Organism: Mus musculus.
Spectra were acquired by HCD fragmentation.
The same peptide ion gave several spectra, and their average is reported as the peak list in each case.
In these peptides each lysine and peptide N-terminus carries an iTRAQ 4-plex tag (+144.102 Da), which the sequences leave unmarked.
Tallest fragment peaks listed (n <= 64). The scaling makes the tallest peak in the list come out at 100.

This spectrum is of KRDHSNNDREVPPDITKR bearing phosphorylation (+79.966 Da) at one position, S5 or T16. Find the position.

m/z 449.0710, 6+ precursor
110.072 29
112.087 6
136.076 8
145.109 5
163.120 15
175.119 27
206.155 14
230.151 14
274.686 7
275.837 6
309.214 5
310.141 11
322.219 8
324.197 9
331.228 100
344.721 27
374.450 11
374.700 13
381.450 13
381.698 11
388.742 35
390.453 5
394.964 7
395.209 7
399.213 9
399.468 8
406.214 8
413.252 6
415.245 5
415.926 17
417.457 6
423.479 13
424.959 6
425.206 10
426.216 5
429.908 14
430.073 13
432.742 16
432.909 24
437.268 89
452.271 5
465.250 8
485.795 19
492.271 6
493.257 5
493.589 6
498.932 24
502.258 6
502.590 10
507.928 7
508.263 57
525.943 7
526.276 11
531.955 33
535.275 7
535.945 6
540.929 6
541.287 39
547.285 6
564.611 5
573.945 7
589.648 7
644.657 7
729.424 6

Putting the modification on S5 matches y4^2 at 331.228, y5^2 at 388.742 and y6^2 at 437.268; putting it on T16 does not. S5 is the modified position, so the peptide reads KRDHS(ph)NNDREVPPDITKR.

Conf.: 0.99
Ion assignments: imm. H = 110.072; imm. R-NH3 = 112.087; cleaved tag = 145.109; y1 = 175.119; b3^3 = 230.151; y3^2 = 274.686; b4^3 = 275.837; int. PPD = 310.141; y4-H2O^2 = 322.219; y7^3 = 324.197; y4^2 = 331.228; b3^2 = 344.721; y5^2 = 388.742; b4^2 = 413.252; precursor-H3PO4^6 = 432.742; precursor-H3PO4^6 13C = 432.909; y6^2 = 437.268; y10^3 = 452.271; y7^2 = 485.795; b11^3 = 573.945